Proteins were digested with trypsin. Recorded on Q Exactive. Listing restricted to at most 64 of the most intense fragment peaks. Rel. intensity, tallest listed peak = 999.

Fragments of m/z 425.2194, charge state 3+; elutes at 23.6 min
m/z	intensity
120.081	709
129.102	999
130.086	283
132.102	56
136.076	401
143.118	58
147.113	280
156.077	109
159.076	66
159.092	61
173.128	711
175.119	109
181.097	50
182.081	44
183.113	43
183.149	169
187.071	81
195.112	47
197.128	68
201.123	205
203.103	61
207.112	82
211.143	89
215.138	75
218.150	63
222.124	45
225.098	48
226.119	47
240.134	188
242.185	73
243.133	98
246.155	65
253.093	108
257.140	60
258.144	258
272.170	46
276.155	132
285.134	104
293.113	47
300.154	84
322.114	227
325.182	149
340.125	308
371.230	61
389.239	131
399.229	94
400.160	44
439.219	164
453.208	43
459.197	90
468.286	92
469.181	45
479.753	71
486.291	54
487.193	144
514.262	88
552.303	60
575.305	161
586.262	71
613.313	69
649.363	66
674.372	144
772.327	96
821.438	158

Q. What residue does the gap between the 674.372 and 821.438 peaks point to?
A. Subtraction gives 147.066, which matches the residue mass of phenylalanine (F) (147.068).

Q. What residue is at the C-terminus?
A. K (lysine).

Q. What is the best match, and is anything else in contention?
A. ISDHFVGELEK, probability 0.99

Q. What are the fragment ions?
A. 120.081: F immonium | 129.102: y1-H2O | 130.086: y1-NH3 | 147.113: y1 | 173.128: a2 | 183.113: b2-H2O | 201.123: b2 | 258.144: y2-H2O | 276.155: y2 | 300.154: int. GEL | 322.114: int. SDH-H2O | 340.125: int. SDH | 371.230: y3-H2O | 389.239: y3 | 400.160: int. DHF | 453.208: b4 | 479.753: y8^2 | 487.193: int. SDHF | 575.305: y5 | 674.372: y6 | 821.438: y7